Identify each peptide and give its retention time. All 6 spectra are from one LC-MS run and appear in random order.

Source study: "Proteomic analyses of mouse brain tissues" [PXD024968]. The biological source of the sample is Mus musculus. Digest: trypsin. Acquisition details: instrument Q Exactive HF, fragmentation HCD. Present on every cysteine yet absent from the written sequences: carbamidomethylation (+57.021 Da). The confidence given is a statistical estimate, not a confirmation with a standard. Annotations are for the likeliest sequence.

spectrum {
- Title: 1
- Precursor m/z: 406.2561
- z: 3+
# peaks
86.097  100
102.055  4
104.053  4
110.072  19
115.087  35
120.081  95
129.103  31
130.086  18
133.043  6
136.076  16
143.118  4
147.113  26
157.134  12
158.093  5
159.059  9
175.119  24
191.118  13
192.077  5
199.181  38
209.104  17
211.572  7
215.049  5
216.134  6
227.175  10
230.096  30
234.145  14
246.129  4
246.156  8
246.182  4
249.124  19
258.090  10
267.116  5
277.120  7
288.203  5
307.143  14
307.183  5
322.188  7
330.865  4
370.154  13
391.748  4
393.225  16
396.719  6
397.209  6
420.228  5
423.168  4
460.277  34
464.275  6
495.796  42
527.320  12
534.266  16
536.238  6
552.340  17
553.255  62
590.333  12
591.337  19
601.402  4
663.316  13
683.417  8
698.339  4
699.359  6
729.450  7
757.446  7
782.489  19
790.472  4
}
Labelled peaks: 147.113 = y1 +K, 234.145 = y2 +S, 527.320 = y5 +PPV, 683.417 = y6 +R, 782.489 = y7 +V, 391.748 = y7++, 460.277 = y8++ +H, 495.796 = y9++ +A, 330.865 = y9+++, 552.340 = y10++ +L, 227.175 = b2 +LL, 129.103 = y1-H2O, 130.086 = y1-NH3, 216.134 = y2-H2O, 199.181 = a2, 322.188 = internal-LAH, 464.275 = internal-AHVR, 86.097 = immonium L/I, 110.072 = immonium H
ID: LLAHVRPPVSK
Estimated probability: 0.99
Elution time: 22.1 minutes

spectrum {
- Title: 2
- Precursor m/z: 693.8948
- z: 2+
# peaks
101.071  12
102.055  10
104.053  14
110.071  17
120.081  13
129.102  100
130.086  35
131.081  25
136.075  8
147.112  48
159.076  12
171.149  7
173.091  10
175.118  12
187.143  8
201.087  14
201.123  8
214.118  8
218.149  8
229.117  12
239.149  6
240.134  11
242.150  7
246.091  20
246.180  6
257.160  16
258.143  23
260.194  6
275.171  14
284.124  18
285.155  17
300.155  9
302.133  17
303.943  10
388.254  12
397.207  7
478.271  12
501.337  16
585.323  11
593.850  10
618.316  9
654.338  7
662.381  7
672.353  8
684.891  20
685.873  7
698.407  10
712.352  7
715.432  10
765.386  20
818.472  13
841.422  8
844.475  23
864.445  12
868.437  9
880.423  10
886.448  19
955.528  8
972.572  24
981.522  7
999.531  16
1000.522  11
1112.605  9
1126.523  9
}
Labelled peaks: 147.112 = y1 +K, 275.171 = y2 +Q, 388.254 = y3 +L, 501.337 = y4 +I, 715.432 = y6 +VD, 844.475 = y7 +E, 972.572 = y8 +K, 593.850 = y10++ +TL, 201.087 = b2 +EA, 302.133 = b3 +T, 672.353 = b6 +LKE, 886.448 = b8 +VD, 999.531 = b9 +I, 1112.605 = b10 +L, 129.102 = y1-H2O, 130.086 = y1-NH3, 257.160 = y2-H2O, 258.143 = y2-NH3, 698.407 = y6-NH3, 478.271 = y8-NH3++, 284.124 = b3-H2O, 397.207 = b4-H2O, 654.338 = b6-H2O, 868.437 = b8-H2O, 981.522 = b9-H2O, 102.055 = a1, 173.091 = a2, 684.891 = p-H2O++, 242.150 = internal-LQ, 101.071 = immonium Q
ID: EATLKEVDILQK
Estimated probability: 0.99
Probably co-isolated: IDAMHGVVGPYVK, 2+, precursor 693.36. Ions: 229.117 = b2, 246.180 = y2, 300.155 = b3, 662.381 = y6, 818.472 = y8, 955.528 = y9
Elution time: 44.7 minutes

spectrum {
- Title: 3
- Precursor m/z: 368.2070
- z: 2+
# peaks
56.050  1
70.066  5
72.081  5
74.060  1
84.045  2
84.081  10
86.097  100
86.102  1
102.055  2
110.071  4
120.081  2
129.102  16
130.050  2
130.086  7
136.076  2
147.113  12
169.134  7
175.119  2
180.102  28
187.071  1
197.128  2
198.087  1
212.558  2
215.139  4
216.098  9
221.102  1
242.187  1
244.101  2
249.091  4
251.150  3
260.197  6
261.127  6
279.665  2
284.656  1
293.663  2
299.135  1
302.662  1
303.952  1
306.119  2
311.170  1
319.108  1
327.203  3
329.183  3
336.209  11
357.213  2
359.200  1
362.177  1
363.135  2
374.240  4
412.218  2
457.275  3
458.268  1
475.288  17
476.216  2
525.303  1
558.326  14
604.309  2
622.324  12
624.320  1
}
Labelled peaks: 147.113 = y1 +K, 260.197 = y2 +I, 475.288 = y5 +ASG, 622.324 = y6 +M[Oxidation], 261.127 = b2 +IM[Oxidation], 476.216 = b5 +ASG, 129.102 = y1-H2O, 130.086 = y1-NH3, 242.187 = y2-H2O, 457.275 = y5-H2O, 558.326 = y6-CH4SO, 604.309 = y6-H2O, 302.662 = y6-H2O++, 197.128 = b2-CH4SO, 412.218 = b5-CH4SO, 525.303 = b6-CH4SO, 336.209 = p-CH4SO++, 359.200 = p-H2O++, 198.087 = internal-ASG-H2O, 216.098 = internal-ASG, 329.183 = internal-ASGI, 363.135 = internal-M[Oxidation]ASG, 84.081 = immonium K-NH3, 86.097 = immonium L/I
ID: IM[Oxidation]ASGIK
Estimated probability: 0.95
Elution time: 16.6 minutes

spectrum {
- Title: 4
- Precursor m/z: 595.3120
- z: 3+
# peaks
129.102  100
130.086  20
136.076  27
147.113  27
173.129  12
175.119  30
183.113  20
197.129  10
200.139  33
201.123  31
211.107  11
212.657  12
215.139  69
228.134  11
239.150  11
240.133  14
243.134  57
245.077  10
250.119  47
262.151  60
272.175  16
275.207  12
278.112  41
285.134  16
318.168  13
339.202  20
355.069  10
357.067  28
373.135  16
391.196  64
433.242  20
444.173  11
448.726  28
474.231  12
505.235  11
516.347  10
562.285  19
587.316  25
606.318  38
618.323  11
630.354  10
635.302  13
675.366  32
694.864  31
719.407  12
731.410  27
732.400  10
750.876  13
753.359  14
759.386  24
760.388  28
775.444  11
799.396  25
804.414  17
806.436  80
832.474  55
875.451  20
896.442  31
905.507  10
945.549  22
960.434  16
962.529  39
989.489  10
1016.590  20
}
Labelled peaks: 175.119 = y1 +R, 262.151 = y2 +S, 474.231 = y4 +PD, 587.316 = y5 +I, 799.396 = y7 +PD, 896.442 = y8 +P, 448.726 = y8++, 243.134 = b2 +EI, 760.388 = b6, 391.196 = y7-H2O++, 215.139 = a2, 732.400 = a6, 635.302 = internal-PPDIPD
ID: EIKLEM[Oxidation]KPPDIPDSR
Estimated probability: 0.99
Probably co-isolated: EVGVSISGSTVR, 2+, precursor 595.82. Ions: 606.318 = y6, 719.407 = y7, 806.436 = y8, 905.507 = y9, 962.529 = y10
Elution time: 36.5 minutes

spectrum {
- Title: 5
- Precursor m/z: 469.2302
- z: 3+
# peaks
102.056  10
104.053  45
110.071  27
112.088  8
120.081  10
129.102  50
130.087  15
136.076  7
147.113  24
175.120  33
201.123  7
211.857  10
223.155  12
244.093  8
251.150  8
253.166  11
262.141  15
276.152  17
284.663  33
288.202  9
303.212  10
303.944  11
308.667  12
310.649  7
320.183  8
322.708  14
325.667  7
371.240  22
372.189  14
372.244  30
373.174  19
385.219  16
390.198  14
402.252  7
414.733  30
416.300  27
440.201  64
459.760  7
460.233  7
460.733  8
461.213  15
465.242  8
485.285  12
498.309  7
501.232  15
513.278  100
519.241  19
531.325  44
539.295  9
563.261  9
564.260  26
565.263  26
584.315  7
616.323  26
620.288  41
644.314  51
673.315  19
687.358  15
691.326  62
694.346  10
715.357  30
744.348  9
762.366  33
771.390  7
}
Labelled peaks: 147.113 = y1 +K, 262.141 = y2 +D, 390.198 = y3 +Q, 519.241 = y4 +E, 620.288 = y5 +T, 310.649 = y5++, 691.326 = y6 +A, 762.366 = y7 +A, 385.219 = b3 +IRD, 513.278 = b4 +Q, 644.314 = b5 +M, 715.357 = b6 +A, 129.102 = y1-H2O, 130.087 = y1-NH3, 372.189 = y3-H2O, 373.174 = y3-NH3, 501.232 = y4-H2O, 673.315 = y6-H2O, 744.348 = y7-H2O, 253.166 = b2-NH3, 564.260 = b10-NH3++, 485.285 = a4, 616.323 = a5, 687.358 = a6, 244.093 = internal-DQ, 102.056 = immonium E, 104.053 = immonium M, 112.088 = immonium R-NH3
ID: IRDQMAATEQDK
Estimated probability: 0.99
Elution time: 14.3 minutes

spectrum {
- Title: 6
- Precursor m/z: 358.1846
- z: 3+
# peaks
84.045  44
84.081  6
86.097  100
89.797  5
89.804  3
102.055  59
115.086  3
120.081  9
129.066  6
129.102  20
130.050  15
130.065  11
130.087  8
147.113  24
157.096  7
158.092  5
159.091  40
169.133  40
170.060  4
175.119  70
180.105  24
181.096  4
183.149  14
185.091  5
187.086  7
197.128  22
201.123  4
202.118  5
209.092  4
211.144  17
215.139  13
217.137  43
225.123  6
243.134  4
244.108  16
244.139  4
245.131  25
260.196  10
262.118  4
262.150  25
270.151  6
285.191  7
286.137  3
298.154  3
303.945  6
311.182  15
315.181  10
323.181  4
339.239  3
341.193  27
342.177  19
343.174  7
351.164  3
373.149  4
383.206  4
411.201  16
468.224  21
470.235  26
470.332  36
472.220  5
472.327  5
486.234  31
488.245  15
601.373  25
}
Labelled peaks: 175.119 = y1 +R, 262.150 = y2 +S, 180.105 = y3++ +P, 488.245 = y4 +E, 243.134 = b2 +EI, 486.234 = b4 +WG, 158.092 = y1-NH3, 244.139 = y2-H2O, 341.193 = y3-H2O, 342.177 = y3-NH3, 470.235 = y4-H2O, 225.123 = b2-H2O, 411.201 = b3-H2O, 468.224 = b4-H2O, 102.055 = a1, 215.139 = a2, 129.102 = internal-GV-CO, 157.096 = internal-GV, 185.091 = internal-PS, 244.108 = internal-WG, 286.137 = internal-GVE, 343.174 = internal-WGV, 472.220 = internal-WGVE, 84.045 = immonium E-H2O, 86.097 = immonium L/I, 159.091 = immonium W
ID: EIWGVEPSR
Estimated probability: 0.99
Elution time: 46.5 minutes